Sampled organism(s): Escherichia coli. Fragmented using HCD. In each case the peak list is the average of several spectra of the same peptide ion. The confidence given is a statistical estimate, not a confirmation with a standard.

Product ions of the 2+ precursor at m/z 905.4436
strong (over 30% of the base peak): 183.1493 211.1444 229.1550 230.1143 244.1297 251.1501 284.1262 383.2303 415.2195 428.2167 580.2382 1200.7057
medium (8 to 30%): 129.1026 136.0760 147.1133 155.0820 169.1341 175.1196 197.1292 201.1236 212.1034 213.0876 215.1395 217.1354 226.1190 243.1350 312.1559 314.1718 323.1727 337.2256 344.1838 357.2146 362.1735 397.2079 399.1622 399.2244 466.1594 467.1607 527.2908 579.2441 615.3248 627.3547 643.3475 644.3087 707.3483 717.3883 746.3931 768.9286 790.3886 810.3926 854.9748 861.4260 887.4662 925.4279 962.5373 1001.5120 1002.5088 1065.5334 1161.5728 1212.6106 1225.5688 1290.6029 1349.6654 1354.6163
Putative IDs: {"SGVLVENSVDGLFNGM(ox)R": "90%"}
Molecular formula: C76H124N22O27S | Monoisotopic mass: 1808.8727 Da | Share of listed intensity explained: 19% | Bond coverage: 7 of 16
Assigned peaks:
244.1297  b(3)
357.2146  b(4)
175.1196  y(1)
810.3926  y(7)
1290.6029  y(12)-CH4SO
746.3931  y(7)-CH4SO
226.1190  b(3)-H2O
1354.6163  y(12)
925.4279  y(8)
861.4260  y(8)-CH4SO
1225.5688  y(11)
1161.5728  y(11)-CH4SO